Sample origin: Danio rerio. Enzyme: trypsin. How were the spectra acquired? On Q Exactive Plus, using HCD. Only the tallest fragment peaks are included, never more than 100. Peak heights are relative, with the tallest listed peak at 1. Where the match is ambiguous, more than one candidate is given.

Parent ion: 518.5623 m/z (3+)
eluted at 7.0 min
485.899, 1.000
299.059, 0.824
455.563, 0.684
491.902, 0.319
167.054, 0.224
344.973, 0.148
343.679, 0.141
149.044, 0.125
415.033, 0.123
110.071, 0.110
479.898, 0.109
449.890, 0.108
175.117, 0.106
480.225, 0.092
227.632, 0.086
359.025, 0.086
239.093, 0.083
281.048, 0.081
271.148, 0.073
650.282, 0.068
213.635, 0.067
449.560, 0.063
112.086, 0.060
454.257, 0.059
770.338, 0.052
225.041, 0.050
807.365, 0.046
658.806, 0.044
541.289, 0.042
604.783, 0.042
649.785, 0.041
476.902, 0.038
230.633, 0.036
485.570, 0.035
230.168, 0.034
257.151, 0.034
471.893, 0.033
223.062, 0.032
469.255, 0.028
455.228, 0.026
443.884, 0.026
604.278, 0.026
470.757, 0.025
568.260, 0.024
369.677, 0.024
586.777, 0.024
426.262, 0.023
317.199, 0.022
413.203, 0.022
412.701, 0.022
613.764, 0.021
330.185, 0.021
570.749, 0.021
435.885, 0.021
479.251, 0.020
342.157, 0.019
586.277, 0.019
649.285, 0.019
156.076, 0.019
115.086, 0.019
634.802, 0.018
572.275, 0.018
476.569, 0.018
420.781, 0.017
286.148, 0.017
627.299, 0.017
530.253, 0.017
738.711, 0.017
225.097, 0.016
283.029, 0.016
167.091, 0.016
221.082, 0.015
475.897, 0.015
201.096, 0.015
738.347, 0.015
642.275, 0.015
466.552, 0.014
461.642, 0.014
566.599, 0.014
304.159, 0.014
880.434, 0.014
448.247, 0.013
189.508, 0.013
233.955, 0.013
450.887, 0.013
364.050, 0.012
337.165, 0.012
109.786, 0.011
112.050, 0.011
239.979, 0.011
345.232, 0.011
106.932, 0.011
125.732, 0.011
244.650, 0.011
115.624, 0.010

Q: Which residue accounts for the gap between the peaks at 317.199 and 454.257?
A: Subtraction gives 137.058, which matches the residue mass of histidine (H) (137.059).

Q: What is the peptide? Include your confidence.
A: {"[TMT6plex]-SHSC[Carbamidomethyl]S[Phospho]PERER": 0.98}

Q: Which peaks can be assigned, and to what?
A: 175.117 [y(1)], 304.159 [y(2)], 230.633 [y(3)(2+)], 343.679 [y(5)(2+)], 317.199 [b(1)], 454.257 [b(2)], 227.632 [b(2)(2+)], 541.289 [b(3)], 271.148 [b(3)(2+)], 286.148 [y(2)-H2O], 572.275 [y(4)-NH3], 342.157 [b(4)-H2O(2+)], 770.338 [b(5)-H3PO4], 426.262 [a(2)], 485.899 [precursor-H3PO4(3+)], 110.071 [immonium H], 112.086 [immonium R-NH3], 230.168 [tag ion]

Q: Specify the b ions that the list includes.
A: b1, b2 and b3.

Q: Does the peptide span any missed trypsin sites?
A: Total missed: 1 (after R8).